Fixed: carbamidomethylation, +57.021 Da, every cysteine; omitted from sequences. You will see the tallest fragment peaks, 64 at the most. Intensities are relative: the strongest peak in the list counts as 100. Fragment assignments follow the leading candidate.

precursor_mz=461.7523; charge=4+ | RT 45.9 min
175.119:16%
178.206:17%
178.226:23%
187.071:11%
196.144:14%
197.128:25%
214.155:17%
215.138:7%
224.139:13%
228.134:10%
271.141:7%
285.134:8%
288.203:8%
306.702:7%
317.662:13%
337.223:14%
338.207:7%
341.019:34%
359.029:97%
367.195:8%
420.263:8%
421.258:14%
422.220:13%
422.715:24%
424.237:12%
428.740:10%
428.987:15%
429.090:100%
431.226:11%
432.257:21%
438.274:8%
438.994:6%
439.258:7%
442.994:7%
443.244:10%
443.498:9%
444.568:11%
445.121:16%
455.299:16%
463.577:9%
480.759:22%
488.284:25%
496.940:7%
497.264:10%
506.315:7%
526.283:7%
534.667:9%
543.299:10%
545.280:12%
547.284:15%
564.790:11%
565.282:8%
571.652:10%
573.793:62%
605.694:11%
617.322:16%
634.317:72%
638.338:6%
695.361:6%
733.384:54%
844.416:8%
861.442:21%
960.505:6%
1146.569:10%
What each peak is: 175.12 = y1, 187.07 = GE internal, 197.13 = LT-H2O internal, 214.16 = a2, 215.14 = LT internal, 224.14 = b2-H2O, 228.13 = VQ internal, 317.66 = y5(2+), 337.22 = b3-H2O, 338.21 = b3-NH3, 367.20 = y6(2+), 422.22 = y7-H2O(2+), 422.72 = y7-NH3(2+), 431.23 = y7(2+), 432.26 = y3, 438.27 = b4-H2O, 439.26 = b4-NH3, 463.58 = y11(3+), 480.76 = y8(2+), 497.26 = y12(3+), 545.28 = y9(2+), 547.28 = y4, 564.79 = y10-H2O(2+), 565.28 = y10-NH3(2+), 573.79 = y10(2+), 634.32 = y5, 733.38 = y6, 844.42 = y7-NH3, 861.44 = y7, 960.51 = y8, 1146.57 = y10
Rank 1: QILTK[GG]GEVQVSDKER
Confidence in the match: high, 99%
Mods: a diglycine remnant of ubiquitin on K5; Elemental formula: C77H134N24O28; Calculated monoisotopic mass: 1842.9799 Da; Matched intensity: 49%; Bonds covered: 11 of 14; Protein: Ribosome maturation protein SBDS (SBDS, Q9Y3A5); Protein positions: 86-100; Taxon: Homo sapiens

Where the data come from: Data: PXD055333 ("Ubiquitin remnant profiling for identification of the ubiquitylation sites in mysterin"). Source organism: Homo sapiens. Sample details: strain: HEK293T; material: cells; genotype: mysterin wild type overexpression; extract: K-ε-GG ubiquitin remnant peptide enrichment. Protease used: trypsin. The mass spectrometer used was Orbitrap Fusion Lumos, with HCD as the fragmentation method.